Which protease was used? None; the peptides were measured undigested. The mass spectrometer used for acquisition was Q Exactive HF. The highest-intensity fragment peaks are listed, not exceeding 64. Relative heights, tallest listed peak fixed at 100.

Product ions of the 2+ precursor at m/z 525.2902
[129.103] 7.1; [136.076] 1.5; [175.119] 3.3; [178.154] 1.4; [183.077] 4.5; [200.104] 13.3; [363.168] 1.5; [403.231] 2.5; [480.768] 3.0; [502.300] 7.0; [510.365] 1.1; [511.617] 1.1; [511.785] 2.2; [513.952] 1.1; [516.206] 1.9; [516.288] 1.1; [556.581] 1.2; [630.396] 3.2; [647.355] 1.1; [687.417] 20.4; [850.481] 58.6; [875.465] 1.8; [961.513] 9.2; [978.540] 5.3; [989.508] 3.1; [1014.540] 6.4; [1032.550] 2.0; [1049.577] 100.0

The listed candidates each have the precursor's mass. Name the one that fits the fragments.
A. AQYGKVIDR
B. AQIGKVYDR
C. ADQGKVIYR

A, peptide AQYGKVIDR. Match counts for b and y ions: 11 for A, 5 for B and 3 for C.

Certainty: confident, 99%
Annotation:
- 136.076: Imm-Y
- 175.119: y1
- 183.077: b2-17
- 200.104: b2
- 363.168: b3
- 403.231: y3
- 480.768: y8-18^2
- 502.300: y4
- 516.288: parent-18^2
- 630.396: y5
- 647.355: b6
- 687.417: y6
- 850.481: y7
- 875.465: b8
- 961.513: y8-17
- 978.540: y8
- 1049.577: parent